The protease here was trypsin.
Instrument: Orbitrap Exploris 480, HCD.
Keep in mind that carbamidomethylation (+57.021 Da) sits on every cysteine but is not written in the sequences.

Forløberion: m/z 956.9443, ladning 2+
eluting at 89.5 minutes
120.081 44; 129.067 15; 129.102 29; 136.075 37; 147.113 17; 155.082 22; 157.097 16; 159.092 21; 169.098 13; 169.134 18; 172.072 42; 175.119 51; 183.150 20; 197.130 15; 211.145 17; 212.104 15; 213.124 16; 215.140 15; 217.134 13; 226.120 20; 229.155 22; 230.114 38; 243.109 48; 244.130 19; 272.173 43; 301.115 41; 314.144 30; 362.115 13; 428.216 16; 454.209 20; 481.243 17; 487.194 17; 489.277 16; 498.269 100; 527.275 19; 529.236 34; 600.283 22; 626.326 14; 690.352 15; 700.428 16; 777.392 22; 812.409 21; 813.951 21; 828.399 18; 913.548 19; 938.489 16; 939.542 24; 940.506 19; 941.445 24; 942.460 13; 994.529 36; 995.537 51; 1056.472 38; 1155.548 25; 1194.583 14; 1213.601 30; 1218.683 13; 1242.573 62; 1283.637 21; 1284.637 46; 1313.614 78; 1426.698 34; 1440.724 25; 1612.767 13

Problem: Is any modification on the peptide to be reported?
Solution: No, nothing to report.

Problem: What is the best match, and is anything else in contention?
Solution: DGQWLASVDEWQPPER, high, 99%

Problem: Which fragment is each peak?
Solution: imm(W) at 159.09; y1 at 175.12; b3 at 301.12; y4-NH3 at 481.24; b4 at 487.19; y4 at 498.27; b5 at 600.28; y5 at 626.33; y6 at 812.41; y7 at 941.45; y8 at 1056.47; y9 at 1155.55; y10 at 1242.57; y11 at 1313.61; y12 at 1426.70; y13 at 1612.77